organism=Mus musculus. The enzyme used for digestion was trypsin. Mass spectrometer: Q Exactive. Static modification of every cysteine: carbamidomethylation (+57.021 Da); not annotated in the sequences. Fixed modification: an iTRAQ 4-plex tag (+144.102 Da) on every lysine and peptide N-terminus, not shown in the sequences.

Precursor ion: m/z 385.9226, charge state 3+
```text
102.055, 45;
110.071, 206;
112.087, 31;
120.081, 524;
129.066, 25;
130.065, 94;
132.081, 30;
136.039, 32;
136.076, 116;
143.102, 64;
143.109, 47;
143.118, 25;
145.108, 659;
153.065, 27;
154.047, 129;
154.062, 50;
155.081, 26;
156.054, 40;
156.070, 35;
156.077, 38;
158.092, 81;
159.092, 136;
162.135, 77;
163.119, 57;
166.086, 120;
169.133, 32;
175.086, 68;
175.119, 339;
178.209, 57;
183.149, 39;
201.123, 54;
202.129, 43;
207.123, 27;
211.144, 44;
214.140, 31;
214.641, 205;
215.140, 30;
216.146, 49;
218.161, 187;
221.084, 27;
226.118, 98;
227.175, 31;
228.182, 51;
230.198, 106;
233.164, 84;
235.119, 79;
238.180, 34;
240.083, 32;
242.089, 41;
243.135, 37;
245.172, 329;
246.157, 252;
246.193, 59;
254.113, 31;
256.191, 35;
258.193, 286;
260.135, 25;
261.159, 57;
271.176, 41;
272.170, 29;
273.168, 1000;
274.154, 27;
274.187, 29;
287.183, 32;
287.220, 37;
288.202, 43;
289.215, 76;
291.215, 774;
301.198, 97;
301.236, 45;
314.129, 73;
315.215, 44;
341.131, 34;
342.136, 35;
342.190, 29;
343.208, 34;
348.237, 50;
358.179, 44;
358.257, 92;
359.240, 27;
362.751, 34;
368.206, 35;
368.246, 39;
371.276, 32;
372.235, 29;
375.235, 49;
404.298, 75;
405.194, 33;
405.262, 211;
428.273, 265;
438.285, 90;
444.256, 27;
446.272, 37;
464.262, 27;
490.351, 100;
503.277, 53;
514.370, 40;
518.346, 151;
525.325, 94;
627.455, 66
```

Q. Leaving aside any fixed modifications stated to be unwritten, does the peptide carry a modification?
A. Negative.

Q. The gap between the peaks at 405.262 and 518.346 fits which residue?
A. gap=113.084; residue=leucine or isoleucine (L/I); residue mass=113.084

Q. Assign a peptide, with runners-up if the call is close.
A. LFLLPHK
Posterior probability: 95%

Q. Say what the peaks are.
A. 110.071 -> imm H; 120.081 -> imm F; 145.108 -> tag ion; 214.641 -> y2²⁺; 215.140 -> y2²⁺+i; 230.198 -> a1; 258.193 -> b1; 274.187 -> y1-NH3; 291.215 -> y1; 405.262 -> b2; 428.273 -> y2; 490.351 -> a3; 518.346 -> b3; 525.325 -> y3

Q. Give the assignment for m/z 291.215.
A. m/z: 291.215 | Ion: y1 | Description: the last residue (K), charge 1+

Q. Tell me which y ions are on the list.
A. y1, y2 and y3.

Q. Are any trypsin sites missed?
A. No missed cleavages.